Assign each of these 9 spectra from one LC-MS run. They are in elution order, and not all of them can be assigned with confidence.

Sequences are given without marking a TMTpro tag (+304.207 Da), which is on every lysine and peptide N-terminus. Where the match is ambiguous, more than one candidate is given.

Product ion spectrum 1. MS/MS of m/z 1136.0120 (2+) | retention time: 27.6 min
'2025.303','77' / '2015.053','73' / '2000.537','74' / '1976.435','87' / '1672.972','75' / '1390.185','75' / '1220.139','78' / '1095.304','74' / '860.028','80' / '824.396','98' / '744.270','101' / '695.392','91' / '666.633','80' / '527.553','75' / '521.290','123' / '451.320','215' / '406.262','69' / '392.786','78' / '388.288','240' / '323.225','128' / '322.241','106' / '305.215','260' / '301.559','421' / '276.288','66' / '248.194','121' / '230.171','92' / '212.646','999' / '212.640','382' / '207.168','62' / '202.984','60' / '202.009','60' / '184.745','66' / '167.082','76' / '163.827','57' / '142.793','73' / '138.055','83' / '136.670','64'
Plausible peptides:
1) TDTSDAQEDS[Phospho]AAEDK: 65%
2) TDTS[Phospho]DAQEDSAAEDK: 5%
Labelled peaks for the leading candidate: 305.215: cleaved tag, 406.262: b1, 451.320: y1, 521.290: b2, 695.392: y3, 824.396: b5

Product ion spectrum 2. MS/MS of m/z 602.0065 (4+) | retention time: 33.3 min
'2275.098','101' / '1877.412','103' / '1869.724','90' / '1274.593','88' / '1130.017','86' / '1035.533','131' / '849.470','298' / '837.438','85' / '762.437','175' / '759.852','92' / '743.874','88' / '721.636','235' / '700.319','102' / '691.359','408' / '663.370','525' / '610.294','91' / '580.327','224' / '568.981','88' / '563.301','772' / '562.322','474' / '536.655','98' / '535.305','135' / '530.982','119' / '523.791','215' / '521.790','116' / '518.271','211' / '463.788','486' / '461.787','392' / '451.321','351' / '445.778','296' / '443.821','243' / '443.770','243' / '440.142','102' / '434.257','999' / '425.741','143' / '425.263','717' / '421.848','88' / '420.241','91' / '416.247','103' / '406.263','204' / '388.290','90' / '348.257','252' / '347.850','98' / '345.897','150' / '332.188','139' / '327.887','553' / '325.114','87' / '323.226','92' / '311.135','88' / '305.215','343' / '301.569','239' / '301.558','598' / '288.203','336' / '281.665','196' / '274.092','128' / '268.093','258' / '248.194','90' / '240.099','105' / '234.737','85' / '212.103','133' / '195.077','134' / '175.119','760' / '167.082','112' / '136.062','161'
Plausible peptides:
1) EEQTDT[Phospho]S[Phospho]DGESVTHHIR: 70%
2) EEQT[Phospho]DTS[Phospho]DGESVTHHIR: 25%
Source protein: Guanine nucleotide-binding protein-like 1 (Gnl1, P36916)
Labelled peaks for the leading candidate: 175.119: y1, 281.665: y4++, 288.203: y2, 305.215: cleaved tag, 332.188: y5++, 406.263: a1, 425.263: y3, 434.257: b1, 518.271: y9++, 535.305: a2, 562.322: y4, 563.301: b2, 610.294: y11-H3PO4++, 663.370: y5, 691.359: b3, 762.437: y6, 849.470: y7, 1035.533: y9

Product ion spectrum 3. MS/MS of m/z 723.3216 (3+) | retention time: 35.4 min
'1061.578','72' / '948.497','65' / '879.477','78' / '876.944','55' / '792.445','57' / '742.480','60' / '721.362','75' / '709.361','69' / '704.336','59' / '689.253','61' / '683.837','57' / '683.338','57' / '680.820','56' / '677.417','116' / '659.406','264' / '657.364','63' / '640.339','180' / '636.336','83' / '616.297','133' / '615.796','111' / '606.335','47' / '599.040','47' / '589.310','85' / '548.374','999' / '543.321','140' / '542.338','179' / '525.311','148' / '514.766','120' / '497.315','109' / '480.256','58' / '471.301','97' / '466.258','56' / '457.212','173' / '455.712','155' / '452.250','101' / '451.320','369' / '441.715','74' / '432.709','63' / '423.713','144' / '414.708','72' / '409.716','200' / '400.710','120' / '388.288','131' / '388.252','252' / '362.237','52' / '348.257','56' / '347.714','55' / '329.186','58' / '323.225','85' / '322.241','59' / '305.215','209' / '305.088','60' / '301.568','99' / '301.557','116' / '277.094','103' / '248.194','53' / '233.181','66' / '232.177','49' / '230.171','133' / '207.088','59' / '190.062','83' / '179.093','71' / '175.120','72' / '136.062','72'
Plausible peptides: no peptide assigned

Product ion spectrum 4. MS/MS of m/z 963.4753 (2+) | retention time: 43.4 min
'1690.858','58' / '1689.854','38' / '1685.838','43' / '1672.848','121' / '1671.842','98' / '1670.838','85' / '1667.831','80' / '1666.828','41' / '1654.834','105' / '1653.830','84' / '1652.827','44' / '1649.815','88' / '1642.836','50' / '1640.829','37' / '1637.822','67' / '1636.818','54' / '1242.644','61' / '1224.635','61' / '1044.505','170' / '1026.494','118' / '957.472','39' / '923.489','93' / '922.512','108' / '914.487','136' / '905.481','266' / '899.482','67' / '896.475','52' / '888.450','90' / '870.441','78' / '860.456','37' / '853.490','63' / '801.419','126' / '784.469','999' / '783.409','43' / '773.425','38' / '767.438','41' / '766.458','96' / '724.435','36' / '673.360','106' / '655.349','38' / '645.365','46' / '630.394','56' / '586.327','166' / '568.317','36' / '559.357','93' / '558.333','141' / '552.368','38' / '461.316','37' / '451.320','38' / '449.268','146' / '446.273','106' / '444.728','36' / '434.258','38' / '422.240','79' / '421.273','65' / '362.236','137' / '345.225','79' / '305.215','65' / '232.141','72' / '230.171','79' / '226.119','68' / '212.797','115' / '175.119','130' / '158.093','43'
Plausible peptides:
1) GSHSQSSS[Phospho]PGALTLGR: 99%
PTMs: phosphorylation on S8
Source protein: Synapsin-1 (Syn1, O88935)
Residues the ladder does not order: S7-S8, P9-G10
Labelled peaks: 158.093: y1-NH3, 175.119: y1, 226.119: int PGA, 232.141: y2, 305.215: cleaved tag, 345.225: y3, 362.236: b1, 421.273: a2, 446.273: y4, 449.268: b2, 558.333: a3, 559.357: y5, 568.317: b3-H2O, 586.327: b3, 630.394: y6, 645.365: a4, 655.349: b4-H2O, 673.360: b4, 766.458: y8-H2O, 767.438: y8-NH3, 773.425: a5, 783.409: b5-H2O, 784.469: y8, 801.419: b5, 853.490: y9-H3PO4, 860.456: a6, 870.441: b6-H2O, 888.450: b6, 914.487: precursor-H3PO4++, 957.472: b7-H2O, 1044.505: b8-H3PO4, 1242.644: y13-H3PO4

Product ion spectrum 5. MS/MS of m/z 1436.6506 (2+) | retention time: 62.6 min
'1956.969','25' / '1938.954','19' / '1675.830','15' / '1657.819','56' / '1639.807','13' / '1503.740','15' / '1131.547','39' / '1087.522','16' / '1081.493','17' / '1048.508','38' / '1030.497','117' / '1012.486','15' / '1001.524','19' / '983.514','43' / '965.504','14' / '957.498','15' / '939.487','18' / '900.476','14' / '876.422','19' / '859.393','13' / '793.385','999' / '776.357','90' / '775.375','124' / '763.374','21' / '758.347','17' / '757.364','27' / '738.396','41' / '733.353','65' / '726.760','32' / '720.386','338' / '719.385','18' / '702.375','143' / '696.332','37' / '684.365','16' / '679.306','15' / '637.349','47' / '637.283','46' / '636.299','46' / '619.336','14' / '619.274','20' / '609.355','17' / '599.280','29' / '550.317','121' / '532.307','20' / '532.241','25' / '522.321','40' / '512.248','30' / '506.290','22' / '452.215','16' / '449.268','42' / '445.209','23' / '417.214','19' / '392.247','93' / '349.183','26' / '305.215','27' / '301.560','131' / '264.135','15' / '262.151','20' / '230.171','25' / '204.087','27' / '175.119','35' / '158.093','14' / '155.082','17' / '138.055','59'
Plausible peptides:
1) SGTSTPTT[Phospho]PGSTAITPGT[Phospho]PPSYSSR: 30%
2) SGTSTPTT[Phospho]PGSTAIT[Phospho]PGTPPSYSSR: 20%
3) SGTST[Phospho]PTTPGSTAITPGT[Phospho]PPSYSSR: 15%
4) SGTSTPT[Phospho]TPGSTAITPGT[Phospho]PPSYSSR: 10%
Labelled peaks for the leading candidate: 155.082: int PG, 158.093: y1-NH3, 175.119: y1, 262.151: y2, 305.215: cleaved tag, 349.183: y3, 392.247: b1, 445.209: int PPSY, 449.268: b2, 512.248: y4, 522.321: a3, 532.241: int PPSYS, 532.307: b3-H2O, 550.317: b3, 599.280: y5, 609.355: a4, 619.274: int PPSYSS, 619.336: b4-H2O, 637.349: b4, 679.306: y6-NH3, 696.332: y6, 720.386: b5-H2O, 738.396: b5, 775.375: y7-H2O, 776.357: y7-NH3, 793.385: y7, 876.422: y8-H3PO4, 1030.497: y10-H3PO4, 1131.547: y11-H3PO4, 1503.740: y15-H3PO4, 1657.819: y17-H3PO4

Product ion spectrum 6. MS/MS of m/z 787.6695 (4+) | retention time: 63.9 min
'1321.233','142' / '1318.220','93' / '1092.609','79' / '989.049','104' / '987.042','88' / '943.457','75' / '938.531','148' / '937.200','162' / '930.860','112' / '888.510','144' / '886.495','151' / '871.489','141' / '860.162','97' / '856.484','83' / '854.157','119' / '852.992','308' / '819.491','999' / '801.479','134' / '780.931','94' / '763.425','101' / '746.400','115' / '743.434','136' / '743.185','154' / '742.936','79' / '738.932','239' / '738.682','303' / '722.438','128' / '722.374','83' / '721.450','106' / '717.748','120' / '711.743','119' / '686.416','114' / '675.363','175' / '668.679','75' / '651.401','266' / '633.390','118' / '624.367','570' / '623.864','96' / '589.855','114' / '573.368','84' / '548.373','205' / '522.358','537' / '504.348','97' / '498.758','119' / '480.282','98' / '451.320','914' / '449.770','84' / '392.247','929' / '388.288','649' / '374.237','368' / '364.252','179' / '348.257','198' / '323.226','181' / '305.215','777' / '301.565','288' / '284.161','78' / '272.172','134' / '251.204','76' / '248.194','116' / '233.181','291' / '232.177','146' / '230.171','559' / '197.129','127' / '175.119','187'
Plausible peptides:
1) SPGEAKS[Phospho]PSEAKS[Phospho]PAEAK: 99%
PTMs: phosphorylation on S7 and phosphorylation on S13
Source protein: Neurofilament heavy polypeptide (Nefh, P19246)
Residues the ladder does not order: P2-E4, S7-S13
Labelled peaks: 305.215: cleaved tag, 364.252: a1, 392.247: b1, 451.320: y1, 504.348: y2-H2O, 522.358: y2, 589.855: b6++, 624.367: b7-H3PO4++, 633.390: y3-H2O, 651.401: y3, 675.363: b4, 722.438: y4, 746.400: b5, 780.931: b10-H3PO4++, 801.479: y5-H2O, 819.491: y5, 852.992: y11-H3PO4++, 888.510: y6-H3PO4

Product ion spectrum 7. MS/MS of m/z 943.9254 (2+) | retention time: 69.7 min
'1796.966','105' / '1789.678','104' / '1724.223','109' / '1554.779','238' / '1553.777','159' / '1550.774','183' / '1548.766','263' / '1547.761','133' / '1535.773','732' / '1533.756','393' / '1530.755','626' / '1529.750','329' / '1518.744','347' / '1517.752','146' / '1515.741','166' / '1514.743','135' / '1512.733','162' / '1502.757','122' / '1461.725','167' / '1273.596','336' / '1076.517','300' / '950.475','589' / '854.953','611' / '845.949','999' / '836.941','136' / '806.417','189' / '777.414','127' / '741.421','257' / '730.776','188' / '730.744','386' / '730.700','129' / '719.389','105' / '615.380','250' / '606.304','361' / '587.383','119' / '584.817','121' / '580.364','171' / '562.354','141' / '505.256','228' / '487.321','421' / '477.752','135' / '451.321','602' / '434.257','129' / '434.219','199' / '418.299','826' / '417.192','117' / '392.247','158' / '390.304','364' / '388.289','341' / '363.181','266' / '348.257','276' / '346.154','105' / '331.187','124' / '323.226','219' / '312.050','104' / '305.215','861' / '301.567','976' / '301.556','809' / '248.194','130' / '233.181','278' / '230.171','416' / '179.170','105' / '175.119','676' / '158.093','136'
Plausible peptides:
1) LS[Phospho]QGS[Phospho]GSSITAAGMR: 95%
PTMs: phosphorylation on S2 and phosphorylation on S5
Source protein: Ras/Rap GTPase-activating protein SynGAP (Syngap1, F6SEU4)
Residues the ladder does not order: S2-S5, G6-S7, G13-M14
Labelled peaks: 158.093: y1-NH3, 175.119: y1, 305.215: cleaved tag, 346.154: y3-NH3, 363.181: y3, 390.304: a1, 417.192: y4-NH3, 418.299: b1, 434.219: y4, 487.321: b2-H3PO4, 505.256: y5, 606.304: y6, 615.380: b3-H3PO4, 719.389: y7, 806.417: y8, 950.475: y10, 1076.517: y12-H3PO4

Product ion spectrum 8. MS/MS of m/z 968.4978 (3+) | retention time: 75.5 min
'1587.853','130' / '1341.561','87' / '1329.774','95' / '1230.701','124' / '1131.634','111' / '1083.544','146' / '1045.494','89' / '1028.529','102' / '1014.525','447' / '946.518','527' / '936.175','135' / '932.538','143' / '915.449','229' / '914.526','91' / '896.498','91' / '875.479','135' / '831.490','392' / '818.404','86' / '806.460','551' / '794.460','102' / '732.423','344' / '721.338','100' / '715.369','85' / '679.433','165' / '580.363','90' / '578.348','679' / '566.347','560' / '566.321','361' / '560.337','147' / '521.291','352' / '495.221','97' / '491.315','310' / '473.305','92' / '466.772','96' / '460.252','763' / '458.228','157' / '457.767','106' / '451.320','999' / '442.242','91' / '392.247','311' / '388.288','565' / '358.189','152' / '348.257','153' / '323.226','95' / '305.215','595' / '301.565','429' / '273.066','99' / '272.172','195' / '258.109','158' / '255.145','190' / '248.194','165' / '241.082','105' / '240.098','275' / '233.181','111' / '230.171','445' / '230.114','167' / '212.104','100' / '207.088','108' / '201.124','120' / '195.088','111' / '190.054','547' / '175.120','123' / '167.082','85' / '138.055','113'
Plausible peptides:
1) TDHGAEIVYKS[Phospho]PVVSGDTSPR: 95%
PTMs: phosphorylation on S11
Source protein: Microtubule-associated protein tau (Mapt, P10637)
Residues the ladder does not order: T1-D2, H3-G4, A5-E6, V8-S11, P12-V13, V14-D17, T18-S19
Labelled peaks: 175.120: y1, 240.098: int GAE-H2O, 255.145: y2-NH3, 258.109: int GAE, 272.172: y2, 305.215: cleaved tag, 358.189: b4++, 442.242: y4-H2O, 458.228: b6++, 460.252: y4, 521.291: b2, 715.369: b4, 818.404: y8, 896.498: b11-H3PO4++, 915.449: b6, 1014.525: y10, 1028.529: b7, 1083.544: y11-H3PO4

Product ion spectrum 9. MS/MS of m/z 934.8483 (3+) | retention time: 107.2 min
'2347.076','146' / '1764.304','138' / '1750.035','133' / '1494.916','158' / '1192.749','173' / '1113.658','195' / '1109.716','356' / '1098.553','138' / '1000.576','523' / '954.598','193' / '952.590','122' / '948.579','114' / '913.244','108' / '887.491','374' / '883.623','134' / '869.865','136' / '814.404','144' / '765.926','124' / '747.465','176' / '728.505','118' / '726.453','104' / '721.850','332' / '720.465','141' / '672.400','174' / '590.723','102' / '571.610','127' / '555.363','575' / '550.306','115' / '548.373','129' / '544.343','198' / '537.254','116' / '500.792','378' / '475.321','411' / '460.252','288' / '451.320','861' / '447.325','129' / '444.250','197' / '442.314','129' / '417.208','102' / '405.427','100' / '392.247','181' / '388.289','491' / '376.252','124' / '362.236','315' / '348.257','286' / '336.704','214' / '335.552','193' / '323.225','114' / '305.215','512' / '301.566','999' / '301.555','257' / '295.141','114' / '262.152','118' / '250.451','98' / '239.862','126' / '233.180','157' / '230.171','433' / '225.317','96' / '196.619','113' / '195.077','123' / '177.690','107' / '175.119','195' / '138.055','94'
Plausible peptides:
1) GIS[Phospho]QTNLITTVT[Phospho]PEKK: 80%
2) GISQT[Phospho]NLITTVT[Phospho]PEKK: 10%
Labelled peaks for the leading candidate: 305.215: cleaved tag, 362.236: b1, 442.314: y2++, 447.325: a2, 451.320: y1, 475.321: b2, 544.343: b3-H3PO4, 555.363: y4++, 672.400: b4-H3PO4, 747.465: y8-H3PO4++, 883.623: y2, 887.491: b6-H3PO4, 1000.576: b7-H3PO4, 1098.553: b7, 1109.716: y4, 1113.658: b8-H3PO4, 1192.749: y5-H3PO4

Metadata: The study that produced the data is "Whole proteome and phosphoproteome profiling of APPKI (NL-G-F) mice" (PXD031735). Sample organism: Mus musculus. Sample details: material: brain. The protease here was trypsin. How were the spectra acquired? On Q Exactive HF, using HCD.